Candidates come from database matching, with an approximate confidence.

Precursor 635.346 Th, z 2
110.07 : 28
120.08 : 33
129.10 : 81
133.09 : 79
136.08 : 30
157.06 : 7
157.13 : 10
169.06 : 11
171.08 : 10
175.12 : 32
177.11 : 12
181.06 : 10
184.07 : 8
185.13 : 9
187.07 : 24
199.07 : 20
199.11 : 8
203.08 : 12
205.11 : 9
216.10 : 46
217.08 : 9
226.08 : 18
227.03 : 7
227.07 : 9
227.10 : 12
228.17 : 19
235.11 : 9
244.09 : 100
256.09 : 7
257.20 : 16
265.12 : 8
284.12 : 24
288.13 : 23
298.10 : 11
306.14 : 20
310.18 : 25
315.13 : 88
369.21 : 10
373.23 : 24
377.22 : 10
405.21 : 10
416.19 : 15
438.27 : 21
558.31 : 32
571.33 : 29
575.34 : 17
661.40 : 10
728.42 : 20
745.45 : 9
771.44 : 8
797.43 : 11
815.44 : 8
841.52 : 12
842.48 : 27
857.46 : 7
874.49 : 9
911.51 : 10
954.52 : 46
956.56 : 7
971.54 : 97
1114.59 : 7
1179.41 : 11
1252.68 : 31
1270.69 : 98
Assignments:
310.18  y2
438.27  y3
771.44  y6
842.48  y7
244.09  b2
315.13  b3
377.22  y6-H2O++
226.08  b2-H2O
227.07  b2-NH3
298.10  b3-NH3
216.10  a2
288.13  ASF-H2O internal
306.14  ASF internal
405.21  ASFV internal
120.08  F immonium
136.08  Y immonium
Best hit: NEAIASFVKKY
Match confidence: near certain
PTMs: none
Chemical formula: C59H92N14O17
Bond coverage: 6 of 10
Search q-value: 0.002
Precursor neutral mass: 1268.677 Da

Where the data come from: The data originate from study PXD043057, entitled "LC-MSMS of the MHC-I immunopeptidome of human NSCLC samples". Source species: Homo sapiens. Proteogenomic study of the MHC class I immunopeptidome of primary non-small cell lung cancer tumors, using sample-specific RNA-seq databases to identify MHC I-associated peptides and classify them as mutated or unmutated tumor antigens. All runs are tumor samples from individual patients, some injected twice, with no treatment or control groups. No protease step here; the peptides were measured undigested. Run on orbitrap.